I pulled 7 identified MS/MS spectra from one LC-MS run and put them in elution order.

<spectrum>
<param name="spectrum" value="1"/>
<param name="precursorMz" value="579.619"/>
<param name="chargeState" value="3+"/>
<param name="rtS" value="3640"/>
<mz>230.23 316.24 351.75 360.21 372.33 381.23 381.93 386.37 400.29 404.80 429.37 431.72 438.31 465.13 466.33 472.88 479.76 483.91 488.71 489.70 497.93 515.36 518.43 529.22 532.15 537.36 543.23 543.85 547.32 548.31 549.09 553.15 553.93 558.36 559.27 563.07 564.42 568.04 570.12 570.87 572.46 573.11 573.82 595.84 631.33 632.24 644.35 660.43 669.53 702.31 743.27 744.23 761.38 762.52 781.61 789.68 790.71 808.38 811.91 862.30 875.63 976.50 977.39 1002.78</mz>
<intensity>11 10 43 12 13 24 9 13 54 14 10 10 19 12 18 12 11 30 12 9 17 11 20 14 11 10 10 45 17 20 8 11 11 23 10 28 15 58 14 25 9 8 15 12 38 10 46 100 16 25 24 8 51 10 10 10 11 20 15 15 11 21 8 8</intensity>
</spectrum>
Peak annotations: 400.29: y3 +PQR | 761.38: y6 +PTY | 381.23: y6^2 | 438.31: y7^2 +N | 518.43: y8^2 +C(cam) | 532.15: b3 +(tmt)-C(cam)AA | 631.33: b4 +V | 702.31: b5 +A | 351.75: b5^2 | 862.30: b6 +C(cam) | 431.72: b6^2 | 976.50: b7 +N | 488.71: b7^2 | 537.36: b8^2 +P | 669.53: b10^2 +TY | 660.43: b10-H2O^2 | 573.82: p-H2O^3 | 632.24: b4+i | 762.52: y6+i | 977.39: b7+i
ID: (tmt)-C(cam)AAVAC(cam)NPTYPQR
P(correct): 0.99
Modifications: a TMT 6/10/11-plex tag on the N-terminus, carbamidomethylation on C1 and carbamidomethylation on C6; Cleavages seen: 7 of 12

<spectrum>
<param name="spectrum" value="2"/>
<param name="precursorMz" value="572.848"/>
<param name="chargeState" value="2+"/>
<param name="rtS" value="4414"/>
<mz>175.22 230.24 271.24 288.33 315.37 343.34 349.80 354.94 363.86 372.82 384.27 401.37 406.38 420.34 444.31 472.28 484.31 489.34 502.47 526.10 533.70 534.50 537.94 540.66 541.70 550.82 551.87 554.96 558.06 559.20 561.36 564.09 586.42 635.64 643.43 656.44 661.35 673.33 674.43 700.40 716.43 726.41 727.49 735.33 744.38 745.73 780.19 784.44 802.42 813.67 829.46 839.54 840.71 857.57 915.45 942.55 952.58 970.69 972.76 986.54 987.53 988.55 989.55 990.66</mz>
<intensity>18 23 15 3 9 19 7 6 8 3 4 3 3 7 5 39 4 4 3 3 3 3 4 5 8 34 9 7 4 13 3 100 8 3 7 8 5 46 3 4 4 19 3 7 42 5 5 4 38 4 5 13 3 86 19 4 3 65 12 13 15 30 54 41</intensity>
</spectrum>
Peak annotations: 175.22: y1 +R | 288.33: y2 +I | 401.37: y3 +I | 502.47: y4 +T | 559.20: y5 +G | 673.33: y6 +N | 802.42: y7 +E | 343.34: b1 +(tmt)-L | 472.28: b2 +E | 586.42: b3 +N | 643.43: b4 +G | 744.38: b5 +T | 857.57: b6 +I | 970.69: b7 +I | 384.27: y3-NH3 | 484.31: y4-H2O | 656.44: y6-NH3 | 784.44: y7-H2O | 726.41: b5-H2O | 839.54: b6-H2O | 952.58: b7-H2O | 315.37: a1 | 444.31: a2 | 716.43: a5 | 829.46: a6 | 942.55: a7 | 271.24: y2-NH3 or y5-H2O^2 | 564.09: p-H2O^2 | 674.43: y6+i | 840.71: b6-H2O+i
ID: (tmt)-LENGTIIR
P(correct): 0.99
Modifications: a TMT 6/10/11-plex tag on the N-terminus; Cleavages seen: 7 of 7

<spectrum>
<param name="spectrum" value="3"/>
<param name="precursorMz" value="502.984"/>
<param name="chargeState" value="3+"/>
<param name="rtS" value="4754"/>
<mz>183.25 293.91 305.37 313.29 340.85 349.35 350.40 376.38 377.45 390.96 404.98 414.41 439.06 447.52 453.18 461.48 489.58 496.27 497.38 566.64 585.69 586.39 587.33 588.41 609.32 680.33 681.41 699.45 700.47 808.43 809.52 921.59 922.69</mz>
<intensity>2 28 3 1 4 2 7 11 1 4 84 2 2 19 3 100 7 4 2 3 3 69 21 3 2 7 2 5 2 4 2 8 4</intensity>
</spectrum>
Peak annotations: 376.38: y1 +K(tmt) | 586.39: y3 +PI | 293.91: y3^2 | 699.45: y4 +L | 350.40: y4^2 | 496.27: b2 +(tmt)-EH | 609.32: b3 +L | 305.37: b3^2 | 680.33: b4 +A | 340.85: b4^2 | 808.43: b5 +Q | 404.98: b5^2 | 921.59: b6 +L | 461.48: b6^2 | 377.45: y1+i | 587.33: y3+i | 681.41: b4+i | 700.47: y4+i | 809.52: b5+i | 922.69: b6+i
ID: (tmt)-EHLAQLPIK(tmt)
P(correct): 0.99
Modifications: a TMT 6/10/11-plex tag on the N-terminus and a TMT 6/10/11-plex tag on K9; Cleavages seen: 6 of 8

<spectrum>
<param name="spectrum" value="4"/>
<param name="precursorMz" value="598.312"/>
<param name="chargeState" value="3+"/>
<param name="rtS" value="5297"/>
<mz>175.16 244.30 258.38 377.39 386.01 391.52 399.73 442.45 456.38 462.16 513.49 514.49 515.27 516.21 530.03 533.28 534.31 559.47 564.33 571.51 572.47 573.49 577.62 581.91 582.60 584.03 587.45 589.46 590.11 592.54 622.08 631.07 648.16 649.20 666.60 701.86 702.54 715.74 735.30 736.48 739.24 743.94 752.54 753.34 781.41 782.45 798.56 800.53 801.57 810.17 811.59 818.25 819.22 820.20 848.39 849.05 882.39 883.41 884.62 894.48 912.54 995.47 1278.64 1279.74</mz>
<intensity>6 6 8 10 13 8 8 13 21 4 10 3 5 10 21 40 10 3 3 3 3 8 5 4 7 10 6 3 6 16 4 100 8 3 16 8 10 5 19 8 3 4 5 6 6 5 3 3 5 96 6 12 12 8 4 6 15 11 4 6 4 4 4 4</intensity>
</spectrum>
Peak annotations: 175.16: y1 +R | 462.16: y4 +ATD | 533.28: y5 +A | 648.16: y6 +D | 735.30: y7 +S | 882.39: y8 +F | 995.47: y9 +L | 1278.64: y11 +PW | 386.01: b1 +(tmt)-R | 798.56: b4 +EPW | 399.73: b4^2 | 456.38: b5^2 +L | 530.03: b6^2 +F | 573.49: b7^2 +S | 631.07: b8^2 +D | 666.60: b9^2 +A | 701.86: b10^2 +A | 752.54: b11^2 +T | 810.17: b12^2 +D | 516.21: y5-NH3 | 781.41: b4-NH3 | 894.48: b5-NH3 | 592.54: p-H2O^3 | 534.31: y5+i | 649.20: y6+i | 736.48: y7+i | 883.41: y8+i
ID: (tmt)-REPWLFSDAATDR
P(correct): 0.99
Modifications: a TMT 6/10/11-plex tag on the N-terminus; Cleavages seen: 11 of 12

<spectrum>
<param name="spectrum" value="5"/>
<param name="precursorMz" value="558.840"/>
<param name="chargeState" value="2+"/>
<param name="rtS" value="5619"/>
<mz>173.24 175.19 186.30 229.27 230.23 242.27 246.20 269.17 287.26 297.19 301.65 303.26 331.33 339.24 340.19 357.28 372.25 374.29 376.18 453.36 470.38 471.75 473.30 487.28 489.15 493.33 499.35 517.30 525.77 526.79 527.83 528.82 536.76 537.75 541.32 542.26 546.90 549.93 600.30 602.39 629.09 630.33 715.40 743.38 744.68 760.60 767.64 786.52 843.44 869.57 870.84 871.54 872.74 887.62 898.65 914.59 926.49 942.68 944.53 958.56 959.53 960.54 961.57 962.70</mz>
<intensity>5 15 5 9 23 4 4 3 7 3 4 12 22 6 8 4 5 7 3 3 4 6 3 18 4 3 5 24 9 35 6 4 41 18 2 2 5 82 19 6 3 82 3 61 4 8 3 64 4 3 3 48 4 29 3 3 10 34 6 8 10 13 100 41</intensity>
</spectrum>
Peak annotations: 175.19: y1 +R | 246.20: y2 +A | 374.29: y3 +Q | 487.28: y4 +L | 600.30: y5 +L | 786.52: y6 +W | 331.33: b1 +(tmt)-T | 517.30: b2 +W | 630.33: b3 +L | 743.38: b4 +L | 871.54: b5 +Q | 942.68: b6 +A | 229.27: y2-NH3 | 357.28: y3-NH3 | 470.38: y4-NH3 | 499.35: b2-H2O | 303.26: a1 | 602.39: a3 | 914.59: a6 | 549.93: p-H2O^2 | 872.74: b5+i
ID: (tmt)-TWLLQAR
P(correct): 0.99
Modifications: a TMT 6/10/11-plex tag on the N-terminus; Cleavages seen: 6 of 6

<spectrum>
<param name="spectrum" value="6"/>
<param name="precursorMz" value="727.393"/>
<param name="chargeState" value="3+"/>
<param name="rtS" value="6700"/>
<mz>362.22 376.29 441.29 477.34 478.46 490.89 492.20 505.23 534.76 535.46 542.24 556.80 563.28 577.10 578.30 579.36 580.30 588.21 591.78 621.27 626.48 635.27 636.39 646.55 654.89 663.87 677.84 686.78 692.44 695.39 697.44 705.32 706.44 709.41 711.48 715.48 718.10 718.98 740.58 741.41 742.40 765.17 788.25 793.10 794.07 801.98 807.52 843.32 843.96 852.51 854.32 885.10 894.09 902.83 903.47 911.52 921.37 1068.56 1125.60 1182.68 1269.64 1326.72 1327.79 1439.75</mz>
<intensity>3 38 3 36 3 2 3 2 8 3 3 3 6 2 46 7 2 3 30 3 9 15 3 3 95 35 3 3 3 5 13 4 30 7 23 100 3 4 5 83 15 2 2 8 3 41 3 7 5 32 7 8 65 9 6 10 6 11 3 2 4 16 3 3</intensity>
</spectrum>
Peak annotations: 376.29: y1 +K(tmt) | 477.34: y2 +T | 578.30: y3 +T | 741.41: y4 +Y | 911.52: y6 +GI | 556.80: y9^2 +GGS | 492.20: b2 +(tmt)-YV | 692.44: b4 +VT | 807.52: b5 +D | 921.37: b6 +N | 1068.56: b7 +F | 534.76: b7^2 | 1125.60: b8 +G | 1182.68: b9 +G | 591.78: b9^2 | 1269.64: b10 +S | 635.27: b10^2 | 1326.72: b11 +G | 663.87: b11^2 | 1439.75: b12 +I | 801.98: b13^2 +Y | 852.51: b14^2 +T | 902.83: b15^2 +T | 626.48: b10-H2O^2 | 654.89: b11-H2O^2 | 711.48: b12-H2O^2 | 793.10: b13-H2O^2 | 894.09: b15-H2O^2 | 478.46: y2+i | 579.36: y3+i | 742.40: y4+i | 1327.79: b11+i
ID: (tmt)-YVVTDNFGGSGIYTTK(tmt)
P(correct): 0.99
Modifications: a TMT 6/10/11-plex tag on the N-terminus and a TMT 6/10/11-plex tag on K16; Cleavages seen: 13 of 15

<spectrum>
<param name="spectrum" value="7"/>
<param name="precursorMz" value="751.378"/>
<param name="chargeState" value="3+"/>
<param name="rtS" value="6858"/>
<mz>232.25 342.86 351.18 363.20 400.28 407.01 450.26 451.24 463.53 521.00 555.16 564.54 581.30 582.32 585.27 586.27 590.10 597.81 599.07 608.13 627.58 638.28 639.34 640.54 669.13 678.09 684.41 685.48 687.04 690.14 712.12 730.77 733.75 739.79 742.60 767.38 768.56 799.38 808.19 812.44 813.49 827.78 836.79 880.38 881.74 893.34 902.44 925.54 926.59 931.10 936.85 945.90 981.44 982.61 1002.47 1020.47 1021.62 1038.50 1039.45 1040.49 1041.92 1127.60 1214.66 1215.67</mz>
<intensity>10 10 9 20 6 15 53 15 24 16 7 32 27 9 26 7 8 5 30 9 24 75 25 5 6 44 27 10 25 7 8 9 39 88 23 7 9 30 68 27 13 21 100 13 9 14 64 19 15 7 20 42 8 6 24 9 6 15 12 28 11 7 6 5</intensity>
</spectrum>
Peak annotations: 232.25: y2 +GR | 363.20: y3 +M | 450.26: y4 +S | 581.30: y5 +M | 638.28: y6 +G | 880.38: y8 +EI | 981.44: y9 +T | 1038.50: y10 +G | 400.28: b2 +(tmt)-GL | 585.27: b4 +GQ | 684.41: b5 +V | 342.86: b5^2 | 812.44: b6 +Q | 925.54: b7 +L | 1040.49: b8 +D | 1127.60: b9 +S | 564.54: b9^2 | 1214.66: b10 +S | 608.13: b10^2 | 687.04: b12^2 +GT | 808.19: b14^2 +EI | 836.79: b15^2 +G | 902.44: b16^2 +M | 945.90: b17^2 +S | 1020.47: y10-H2O | 597.81: y12-H2O^2 | 599.07: b10-H2O^2 | 627.58: b11-H2O^2 | 678.09: b12-H2O^2 | 742.60: b13-H2O^2 | 451.24: y4+i | 582.32: y5+i | 586.27: b4+i | 639.34: y6+i | 685.48: b5+i | 813.49: b6+i | 982.61: y9+i | 1021.62: y10-H2O+i | 1039.45: y10+i | 1215.67: b10+i
ID: (tmt)-GLGQVQLDSSGTEIGMSMGR
P(correct): 0.99
Modifications: a TMT 6/10/11-plex tag on the N-terminus; Cleavages seen: 15 of 19

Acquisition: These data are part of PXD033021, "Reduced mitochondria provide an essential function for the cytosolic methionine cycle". The sample was taken from Paratrimastix pyriformis. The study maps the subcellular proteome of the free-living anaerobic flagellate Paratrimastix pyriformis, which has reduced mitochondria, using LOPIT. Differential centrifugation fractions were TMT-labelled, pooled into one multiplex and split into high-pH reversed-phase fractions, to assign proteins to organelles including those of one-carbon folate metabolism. The proteins were cleaved with trypsin. Instrument: Orbitrap Fusion; fragmentation: CID. The fragment scans are low resolution (about ±0.5 m/z).